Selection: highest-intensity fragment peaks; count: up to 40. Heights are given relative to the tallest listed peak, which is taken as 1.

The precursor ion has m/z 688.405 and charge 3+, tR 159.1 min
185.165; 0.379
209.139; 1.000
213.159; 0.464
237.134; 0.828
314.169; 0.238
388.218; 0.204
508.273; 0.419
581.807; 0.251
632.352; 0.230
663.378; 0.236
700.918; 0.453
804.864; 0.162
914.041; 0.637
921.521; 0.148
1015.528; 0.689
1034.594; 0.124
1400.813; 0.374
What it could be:
#1 HVIEALPLGVIKDDKFIR: 0.60
Precursor neutral mass: 2062.193 Da
Assignments: 185.165 = int(VI-CO), 209.139 = a(2)+, 213.159 = int(VI), 237.134 = b(2)+, 314.169 = int(IEA), 663.378 = b(6)+, 700.918 = y(12)++, 914.041 = y(16)++, 921.521 = y(7)+, 1034.594 = y(8)+, 1400.813 = y(12)+

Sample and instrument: This one is from Pseudomonas putida KT2440. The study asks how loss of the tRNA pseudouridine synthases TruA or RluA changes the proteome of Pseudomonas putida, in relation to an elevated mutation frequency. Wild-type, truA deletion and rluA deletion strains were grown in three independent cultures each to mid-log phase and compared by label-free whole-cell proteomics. Proteolysis was carried out with trypsin. Recorded on LTQ Orbitrap XL.